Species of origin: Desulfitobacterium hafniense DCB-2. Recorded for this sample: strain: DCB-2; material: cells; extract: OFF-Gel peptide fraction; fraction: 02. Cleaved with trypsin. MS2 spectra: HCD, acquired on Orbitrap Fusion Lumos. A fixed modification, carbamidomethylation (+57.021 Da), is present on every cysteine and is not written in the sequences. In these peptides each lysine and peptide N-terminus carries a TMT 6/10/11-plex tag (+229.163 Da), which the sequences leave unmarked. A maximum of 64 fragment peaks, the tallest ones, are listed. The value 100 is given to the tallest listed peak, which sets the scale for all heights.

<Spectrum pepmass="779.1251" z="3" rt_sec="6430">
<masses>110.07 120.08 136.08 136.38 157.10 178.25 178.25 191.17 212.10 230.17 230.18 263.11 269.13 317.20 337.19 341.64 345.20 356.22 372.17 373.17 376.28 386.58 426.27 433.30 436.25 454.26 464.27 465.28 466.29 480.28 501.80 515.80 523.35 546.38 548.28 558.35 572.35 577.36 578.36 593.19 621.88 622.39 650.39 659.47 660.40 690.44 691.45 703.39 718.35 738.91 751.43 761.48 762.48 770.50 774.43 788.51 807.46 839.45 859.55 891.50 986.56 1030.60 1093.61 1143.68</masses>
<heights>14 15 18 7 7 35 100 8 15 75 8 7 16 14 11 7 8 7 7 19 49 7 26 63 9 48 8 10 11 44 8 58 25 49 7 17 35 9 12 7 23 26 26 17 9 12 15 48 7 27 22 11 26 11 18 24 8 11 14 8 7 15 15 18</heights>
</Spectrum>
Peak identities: y1 (376.28); y2 (433.30); y3 (546.38); y4 (659.47); y5 (788.51); y6 (859.55); y8 (1093.61); b1 (345.20); b4^2 (480.28); b5 (1030.60); b5^2 (515.80); b6 (1143.68); b6^2 (572.35); b7^2 (621.88); b8^2 (703.39); b9^2 (738.91); b10^2 (774.43); y5-18 (770.50); a1 (317.20); int VM(diox) (263.11); int EII (356.22); intact tag (230.17)
Candidates, best first: {"DKQEALVM(diox)AAEIIGK": "90%"}
Error: +4.2 ppm | Bonds covered: 12 of 14 | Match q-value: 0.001 | Species: Desulfitobacterium hafniense | Precursor neutral mass: 2334.353 Da | Order not fixed by the main ion series: K2-E4